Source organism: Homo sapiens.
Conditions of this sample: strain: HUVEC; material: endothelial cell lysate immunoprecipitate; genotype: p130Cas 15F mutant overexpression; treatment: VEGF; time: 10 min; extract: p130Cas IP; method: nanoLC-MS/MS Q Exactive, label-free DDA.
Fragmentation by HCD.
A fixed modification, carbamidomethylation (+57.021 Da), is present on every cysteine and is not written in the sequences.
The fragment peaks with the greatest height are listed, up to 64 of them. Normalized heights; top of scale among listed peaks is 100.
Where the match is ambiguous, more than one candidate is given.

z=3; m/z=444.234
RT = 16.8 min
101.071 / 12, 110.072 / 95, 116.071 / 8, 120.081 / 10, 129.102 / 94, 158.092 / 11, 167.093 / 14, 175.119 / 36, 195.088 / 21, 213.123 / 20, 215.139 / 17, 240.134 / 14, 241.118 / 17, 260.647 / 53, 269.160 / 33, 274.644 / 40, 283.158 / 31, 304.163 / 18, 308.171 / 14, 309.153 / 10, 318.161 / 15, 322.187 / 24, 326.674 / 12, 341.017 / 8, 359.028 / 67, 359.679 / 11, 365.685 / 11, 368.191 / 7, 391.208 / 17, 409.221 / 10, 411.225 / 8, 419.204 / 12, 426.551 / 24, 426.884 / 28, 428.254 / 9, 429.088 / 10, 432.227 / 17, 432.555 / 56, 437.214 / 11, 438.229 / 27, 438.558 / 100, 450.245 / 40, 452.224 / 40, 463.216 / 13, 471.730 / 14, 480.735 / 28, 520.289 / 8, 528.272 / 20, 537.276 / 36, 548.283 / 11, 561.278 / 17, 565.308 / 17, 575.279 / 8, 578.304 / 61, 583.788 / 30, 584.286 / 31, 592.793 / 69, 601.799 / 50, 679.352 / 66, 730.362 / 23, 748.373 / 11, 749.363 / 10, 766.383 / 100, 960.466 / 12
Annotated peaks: {"175.119": "y1", "322.187": "y2", "450.245": "y3", "578.304": "y4", "679.352": "y5", "766.383": "y6", "452.224": "y7^2", "960.466": "y8", "480.735": "y8^2", "537.276": "y9^2", "601.799": "y10^2", "428.254": "b4", "565.308": "b5", "283.158": "b5^2", "326.674": "b6^2", "158.092": "y1-NH3", "561.278": "y4-NH3", "748.373": "y6-H2O", "749.363": "y6-NH3", "471.730": "y8-H2O^2", "528.272": "y9-H2O^2", "592.793": "y10-H2O^2", "240.134": "b2-H2O", "241.118": "b2-NH3", "411.225": "b4-NH3", "548.283": "b5-NH3", "274.644": "b5-NH3^2", "318.161": "b6-NH3^2", "368.191": "b7-H2O^2", "438.229": "parent-H2O^3", "438.558": "parent-NH3^3", "167.093": "internal GH-CO", "195.088": "internal GH", "308.171": "internal LGH", "437.214": "internal ELGH", "101.071": "Q immonium", "110.072": "H immonium", "120.081": "F immonium"}
Sequence: KELGHSTQQFR
Confidence: confident
Modified residues: none; Formula: C57H91N19O18; From protein: Breast cancer anti-estrogen resistance protein 1 (BCAR1, P56945); Residues: 851-861; Precursor neutral mass: 1329.680 Da